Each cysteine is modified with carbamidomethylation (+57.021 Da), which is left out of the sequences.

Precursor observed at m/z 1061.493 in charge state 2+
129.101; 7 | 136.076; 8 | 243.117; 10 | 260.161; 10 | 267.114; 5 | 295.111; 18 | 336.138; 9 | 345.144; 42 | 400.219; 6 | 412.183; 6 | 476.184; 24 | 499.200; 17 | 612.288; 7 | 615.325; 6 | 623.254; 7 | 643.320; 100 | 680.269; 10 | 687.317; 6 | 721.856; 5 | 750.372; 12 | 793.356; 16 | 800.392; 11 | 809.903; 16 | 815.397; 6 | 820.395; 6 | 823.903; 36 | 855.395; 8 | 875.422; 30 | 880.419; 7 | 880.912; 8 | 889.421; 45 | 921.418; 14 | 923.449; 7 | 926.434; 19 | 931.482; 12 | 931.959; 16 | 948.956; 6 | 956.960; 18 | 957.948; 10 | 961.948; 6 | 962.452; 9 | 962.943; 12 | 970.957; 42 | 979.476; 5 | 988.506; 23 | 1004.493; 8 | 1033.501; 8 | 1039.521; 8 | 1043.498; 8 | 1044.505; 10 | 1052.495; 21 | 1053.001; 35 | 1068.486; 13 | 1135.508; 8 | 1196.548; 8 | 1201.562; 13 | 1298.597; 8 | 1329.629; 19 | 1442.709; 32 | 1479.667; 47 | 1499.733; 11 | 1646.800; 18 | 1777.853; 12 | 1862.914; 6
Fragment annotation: {"345.144": "y2", "476.184": "y3", "623.254": "y4", "680.269": "y5", "793.356": "y6", "921.418": "y7", "1068.486": "y8", "1196.548": "y9", "1479.667": "y12", "400.219": "b4", "643.320": "b6", "855.395": "b8", "926.434": "b9", "1201.562": "b11", "1329.629": "b12", "1442.709": "b13", "721.856": "b13(2+)", "1499.733": "b14", "750.372": "b14(2+)", "1646.800": "b15", "823.903": "b15(2+)", "1777.853": "b16", "889.421": "b16(2+)", "970.957": "b17(2+)", "815.397": "b15-NH3(2+)", "880.419": "b16-H2O(2+)", "880.912": "b16-NH3(2+)", "961.948": "b17-H2O(2+)", "962.452": "b17-NH3(2+)", "615.325": "a6", "1052.495": "precursor-H2O(2+)", "267.114": "int. MY-CO", "295.111": "int. MY", "336.138": "int. GFM", "412.183": "int. PDAQ", "499.200": "int. GFMY", "136.076": "imm. Y", "1053.001": "precursor-H2O(2+) iso1"}
Proposed sequence: AAEKGWPDAQFQLGFMYY
Posterior probability: 0.99
Runners-up: -
Elemental formula: C101H136N22O27S
Matched intensity: 72%
Bond coverage: 12 of 17
Measured neutral mass: 2120.971 Da

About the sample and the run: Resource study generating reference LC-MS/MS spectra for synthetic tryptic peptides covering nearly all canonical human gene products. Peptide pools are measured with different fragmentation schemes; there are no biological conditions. Sample details: run type: standard. Fragmentation was done with HCD. Origin: chemical peptide synthesis.